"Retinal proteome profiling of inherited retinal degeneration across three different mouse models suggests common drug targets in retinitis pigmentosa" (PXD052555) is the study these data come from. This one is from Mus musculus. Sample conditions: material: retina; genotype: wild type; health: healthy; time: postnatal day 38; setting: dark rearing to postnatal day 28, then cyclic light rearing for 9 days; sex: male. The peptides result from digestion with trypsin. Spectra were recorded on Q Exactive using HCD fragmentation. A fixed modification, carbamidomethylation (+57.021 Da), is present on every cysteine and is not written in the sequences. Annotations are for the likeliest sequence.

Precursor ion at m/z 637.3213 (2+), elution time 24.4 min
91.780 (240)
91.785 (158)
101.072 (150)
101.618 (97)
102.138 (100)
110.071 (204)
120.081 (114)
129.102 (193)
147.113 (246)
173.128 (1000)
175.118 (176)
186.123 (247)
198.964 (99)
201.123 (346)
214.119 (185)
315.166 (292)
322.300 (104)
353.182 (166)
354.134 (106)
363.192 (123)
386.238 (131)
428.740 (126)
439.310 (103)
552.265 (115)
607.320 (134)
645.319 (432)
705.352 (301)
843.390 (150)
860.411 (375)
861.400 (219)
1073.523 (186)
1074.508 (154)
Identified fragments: 147.113 (y1+); 645.319 (y6+); 860.411 (y8+); 1073.523 (y10+); 201.123 (b2+); 315.166 (b3+); 129.102 (y1-H2O+); 843.390 (y8-NH3+); 173.128 (a2+); 186.123 (internal-VN-CO); 214.119 (internal-VN); 101.072 (Imm-Q)
Best candidate: TVNVNTPGQSEK (prob. 99%)
Mods: none
Theoretical neutral mass: 1272.6310 Da
Intensity explained: 56%
Taxon: Mus musculus
Observed mass: 1272.628 Da
Residues the ladder does not order: T1-V2, N5-T6, P7-E11